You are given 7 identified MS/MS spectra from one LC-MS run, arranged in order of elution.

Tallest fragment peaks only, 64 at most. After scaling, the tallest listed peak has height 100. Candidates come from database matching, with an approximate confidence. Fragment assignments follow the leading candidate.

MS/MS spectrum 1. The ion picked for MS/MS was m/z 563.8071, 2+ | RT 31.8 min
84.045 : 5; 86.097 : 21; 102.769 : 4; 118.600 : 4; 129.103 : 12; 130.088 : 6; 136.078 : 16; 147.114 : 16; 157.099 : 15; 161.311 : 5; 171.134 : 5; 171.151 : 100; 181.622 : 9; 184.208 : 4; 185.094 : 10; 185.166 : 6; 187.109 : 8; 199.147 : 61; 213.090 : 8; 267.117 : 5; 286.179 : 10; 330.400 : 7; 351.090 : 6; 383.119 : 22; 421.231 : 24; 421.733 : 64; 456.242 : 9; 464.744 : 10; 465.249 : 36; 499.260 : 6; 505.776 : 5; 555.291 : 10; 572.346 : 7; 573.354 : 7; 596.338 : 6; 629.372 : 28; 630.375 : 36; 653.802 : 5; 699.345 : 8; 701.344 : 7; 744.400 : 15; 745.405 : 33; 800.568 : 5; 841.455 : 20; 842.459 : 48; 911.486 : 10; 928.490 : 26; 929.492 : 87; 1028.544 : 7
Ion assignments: y1 +K (147.114), y5 (572.346), y6 +G (629.372), y7 +D (744.400), y8 +P (841.455), y8(2+) (421.231), y9 +S (928.490), y9(2+) (464.744), b2 +VV (199.147), b3 +S (286.179), b6 +PDG (555.291), y1-H2O (129.103), y1-NH3 (130.088), y10-NH3(2+) (505.776), a2 (171.151), int(SP-CO) (157.099), int(SP) (185.094), int(VS) (187.109), int(PD) (213.090), immonium L/I (86.097)
Top candidate: VVSPDGPNTLK (0.99)
Precursor mass error: -3.0 ppm
Intensity explained: 47%
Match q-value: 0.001

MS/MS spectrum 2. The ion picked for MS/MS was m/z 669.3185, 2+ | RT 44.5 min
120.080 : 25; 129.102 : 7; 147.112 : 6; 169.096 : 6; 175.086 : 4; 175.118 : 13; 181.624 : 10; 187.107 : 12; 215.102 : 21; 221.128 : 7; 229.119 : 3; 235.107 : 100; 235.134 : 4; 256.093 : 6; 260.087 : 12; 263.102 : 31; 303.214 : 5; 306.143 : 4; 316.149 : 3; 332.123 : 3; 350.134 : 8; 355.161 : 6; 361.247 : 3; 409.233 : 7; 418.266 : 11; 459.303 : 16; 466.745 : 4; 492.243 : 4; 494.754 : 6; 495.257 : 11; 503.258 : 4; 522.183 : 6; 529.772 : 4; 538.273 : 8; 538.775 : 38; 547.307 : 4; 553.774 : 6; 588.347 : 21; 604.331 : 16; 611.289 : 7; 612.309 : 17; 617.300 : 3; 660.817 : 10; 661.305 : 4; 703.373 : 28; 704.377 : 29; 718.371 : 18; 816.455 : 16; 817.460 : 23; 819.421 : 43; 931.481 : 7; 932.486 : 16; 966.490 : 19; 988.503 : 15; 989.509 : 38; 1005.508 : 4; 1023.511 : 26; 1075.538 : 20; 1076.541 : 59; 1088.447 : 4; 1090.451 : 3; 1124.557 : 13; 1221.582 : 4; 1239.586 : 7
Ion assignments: y1 +R (175.118), y2 +K (303.214), y4 +GV (459.303), y5 +E (588.347), y6 +D (703.373), y7 +I (816.455), y8 +D (931.481), y9 +G (988.503), y9(2+) (494.754), y10 +S (1075.538), y10(2+) (538.273), b2 +DF (263.102), b3 +S (350.134), b5 +GD (522.183), b3-H2O (332.123), a2 (235.107), int(SGD) (260.087), immonium F (120.080)
Top candidate: DFSGDIDEGVKR (0.99)
Precursor mass error: -2.6 ppm
Intensity explained: 38%
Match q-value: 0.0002

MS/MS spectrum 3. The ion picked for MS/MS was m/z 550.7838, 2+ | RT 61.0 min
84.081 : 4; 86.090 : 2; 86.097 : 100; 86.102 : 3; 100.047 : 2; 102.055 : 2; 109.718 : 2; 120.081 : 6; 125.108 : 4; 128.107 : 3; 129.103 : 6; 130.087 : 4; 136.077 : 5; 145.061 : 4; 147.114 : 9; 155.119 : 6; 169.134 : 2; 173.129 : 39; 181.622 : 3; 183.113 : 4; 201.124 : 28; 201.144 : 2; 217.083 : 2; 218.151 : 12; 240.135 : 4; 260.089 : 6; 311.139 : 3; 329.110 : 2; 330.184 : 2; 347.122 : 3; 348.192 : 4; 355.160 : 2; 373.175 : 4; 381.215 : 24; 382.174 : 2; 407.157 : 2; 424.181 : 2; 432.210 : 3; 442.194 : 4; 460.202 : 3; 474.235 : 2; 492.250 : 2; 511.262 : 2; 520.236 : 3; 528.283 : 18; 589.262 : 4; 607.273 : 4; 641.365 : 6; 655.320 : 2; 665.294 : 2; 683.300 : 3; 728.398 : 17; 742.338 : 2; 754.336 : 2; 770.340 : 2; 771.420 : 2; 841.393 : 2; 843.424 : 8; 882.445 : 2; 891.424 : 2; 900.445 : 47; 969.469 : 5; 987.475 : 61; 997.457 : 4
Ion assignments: y1 +K (147.114), y2 +A (218.151), y3 +Y (381.215), y4 +F (528.283), y5 +L (641.365), y6 +S (728.398), y7 +D (843.424), y8 +G (900.445), y9 +S (987.475), b2 +LS (201.124), b4 +GD (373.175), b5 +S (460.202), y1-H2O (129.103), y1-NH3 (130.087), y4-NH3 (511.262), y8-H2O (882.445), y9-H2O (969.469), b2-H2O (183.113), b3-H2O (240.135), b4-H2O (355.160), b5-H2O (442.194), a2 (173.129), a5 (432.210), int(SG) (145.061), int(SGD) (260.089), int(FY) (311.139), int(SLF-H2O) (330.184), int(SGDS) (347.122), int(SLF) (348.192), int(FYA) (382.174), immonium K-NH3 (84.081), immonium L/I (86.097), immonium F (120.081), immonium Y (136.077)
Top candidate: LSGDSLFYAK (0.99)
Precursor mass error: -1.8 ppm
Intensity explained: 86%
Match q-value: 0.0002

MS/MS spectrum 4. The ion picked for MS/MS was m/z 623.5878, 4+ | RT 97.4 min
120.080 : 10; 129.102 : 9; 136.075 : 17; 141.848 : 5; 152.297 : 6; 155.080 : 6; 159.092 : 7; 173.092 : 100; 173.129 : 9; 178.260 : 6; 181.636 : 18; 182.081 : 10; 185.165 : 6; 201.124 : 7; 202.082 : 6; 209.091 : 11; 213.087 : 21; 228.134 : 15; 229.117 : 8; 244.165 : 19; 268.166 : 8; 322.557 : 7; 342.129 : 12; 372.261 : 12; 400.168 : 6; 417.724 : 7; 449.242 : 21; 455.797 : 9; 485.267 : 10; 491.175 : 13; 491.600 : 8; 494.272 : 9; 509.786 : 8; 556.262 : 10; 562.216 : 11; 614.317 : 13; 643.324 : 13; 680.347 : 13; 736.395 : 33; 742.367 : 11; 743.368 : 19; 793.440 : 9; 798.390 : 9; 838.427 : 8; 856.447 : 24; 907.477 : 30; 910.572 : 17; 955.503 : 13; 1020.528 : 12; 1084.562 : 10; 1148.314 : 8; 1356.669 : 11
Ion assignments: y2 +PK (244.165), y3 +K (372.261), y8 (910.572), y8(2+) (455.797), y13(2+) (736.395), b5 (494.272), b6 +W (680.347), b7 +L (793.440), b8 +N (907.477), y1-H2O (129.102), int(PDYD) (491.175), int(PDYDA) (562.216), immonium Y (136.075), immonium W (159.092)
Top candidate: VSHGLWLNIPDYDAPTQLVKPK (0.90)
Precursor mass error: -2.0 ppm
Intensity explained: 30%
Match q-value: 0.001

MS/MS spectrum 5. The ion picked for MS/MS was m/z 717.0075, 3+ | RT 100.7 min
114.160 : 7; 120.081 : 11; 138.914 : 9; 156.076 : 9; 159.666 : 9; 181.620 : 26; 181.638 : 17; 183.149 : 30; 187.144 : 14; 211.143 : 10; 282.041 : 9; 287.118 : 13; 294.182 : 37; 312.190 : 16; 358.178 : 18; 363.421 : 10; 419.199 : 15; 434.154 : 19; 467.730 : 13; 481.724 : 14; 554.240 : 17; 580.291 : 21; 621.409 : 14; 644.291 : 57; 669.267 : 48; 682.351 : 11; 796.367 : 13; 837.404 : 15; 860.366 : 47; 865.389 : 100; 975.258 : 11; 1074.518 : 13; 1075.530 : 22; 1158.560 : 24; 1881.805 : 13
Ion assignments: y1 +H (156.076), y2 +M (287.118), y3 +M[Oxidation] (434.154), y5 +PI (644.291), y7 +SE (860.366), b5 (554.240), b6 +D (669.267), b8 +PV (865.389), b9(2+) +P (481.724), b10 +I (1075.530), y5-CH4SO (580.291), y7-CH4SO (796.367), b11-H2O (1158.560), int(PI-CO) (183.149), int(PI) (211.143), int(PVP) (294.182), int(PIT) (312.190), int(PIM[Oxidation]) (358.178)
Top candidate: DGIMHDPVPITISEPIM[Oxidation]MH (0.95)
Precursor mass error: -2.2 ppm
Intensity explained: 70%
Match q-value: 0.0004

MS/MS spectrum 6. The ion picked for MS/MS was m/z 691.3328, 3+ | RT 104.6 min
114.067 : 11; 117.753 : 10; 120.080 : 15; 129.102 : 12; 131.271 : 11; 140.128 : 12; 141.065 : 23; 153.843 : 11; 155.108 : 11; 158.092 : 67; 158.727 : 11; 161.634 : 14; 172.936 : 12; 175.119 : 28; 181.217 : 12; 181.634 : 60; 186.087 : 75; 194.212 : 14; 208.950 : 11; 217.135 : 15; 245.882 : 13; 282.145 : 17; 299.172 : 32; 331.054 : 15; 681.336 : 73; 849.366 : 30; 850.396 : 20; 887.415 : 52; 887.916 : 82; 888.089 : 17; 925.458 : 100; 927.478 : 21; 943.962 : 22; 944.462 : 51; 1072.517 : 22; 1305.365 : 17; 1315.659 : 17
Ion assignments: y1 +R (175.119), y5 (681.336), y7 +PF (925.458), y8 +F (1072.517), y10 +DK (1315.659), y15(2+) (887.415), y16(2+) +I (943.962), b2 +NA (186.087), b3 +I (299.172), y14-NH3(2+) (850.396), b3-NH3 (282.145), a2 (158.092), immonium F (120.080), y15(2+) M+1 (887.916)
Top candidate: NAIGGQDTDKFPFPFFDR (0.90)
Precursor mass error: -1.6 ppm
Intensity explained: 60%
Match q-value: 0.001

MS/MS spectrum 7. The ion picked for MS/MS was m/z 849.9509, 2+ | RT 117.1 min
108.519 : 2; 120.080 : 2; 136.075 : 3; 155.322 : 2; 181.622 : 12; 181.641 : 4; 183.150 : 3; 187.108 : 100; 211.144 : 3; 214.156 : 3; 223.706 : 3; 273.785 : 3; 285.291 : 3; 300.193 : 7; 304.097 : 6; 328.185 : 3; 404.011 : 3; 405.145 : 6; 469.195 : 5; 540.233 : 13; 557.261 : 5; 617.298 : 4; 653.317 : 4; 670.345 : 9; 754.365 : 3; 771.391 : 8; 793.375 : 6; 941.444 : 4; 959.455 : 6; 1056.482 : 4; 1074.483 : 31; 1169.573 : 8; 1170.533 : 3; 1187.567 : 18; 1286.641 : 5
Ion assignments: y2 +PA (187.108), y3 +I (300.193), b5 (557.261), b6 +L (670.345), b7 +T (771.391), b9 +GM (959.455), b10 +D (1074.483), b11 +L (1187.567), b12 +V (1286.641), b4-NH3 (469.195), b5-NH3 (540.233), b6-NH3 (653.317), b7-NH3 (754.365), b9-H2O (941.444), b10-H2O (1056.482), b11-NH3 (1170.533), a2 (214.156), int(IP-CO) (183.150), int(IP) (211.144), int(GMD) (304.097), int(TGMD) (405.145)
Top candidate: QLEDALTGMDLVIIPA (0.99)
Precursor mass error: -2.2 ppm
Intensity explained: 81%
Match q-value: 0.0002

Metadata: The sample was prepared from Arabidopsis thaliana. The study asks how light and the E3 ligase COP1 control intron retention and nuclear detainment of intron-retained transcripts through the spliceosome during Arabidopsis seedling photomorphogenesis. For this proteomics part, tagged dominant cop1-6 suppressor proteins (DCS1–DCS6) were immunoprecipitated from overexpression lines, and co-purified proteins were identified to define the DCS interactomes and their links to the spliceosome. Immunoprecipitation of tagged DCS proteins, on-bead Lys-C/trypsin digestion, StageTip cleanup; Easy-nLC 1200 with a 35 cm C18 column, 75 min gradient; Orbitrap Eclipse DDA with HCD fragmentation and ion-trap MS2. Experimental condition: genotype: DCS2 overexpression (YFP tag); treatment: immunoprecipitation bait DCS2 (YFP tag). Cleaved with trypsin. Dissociation method: HCD.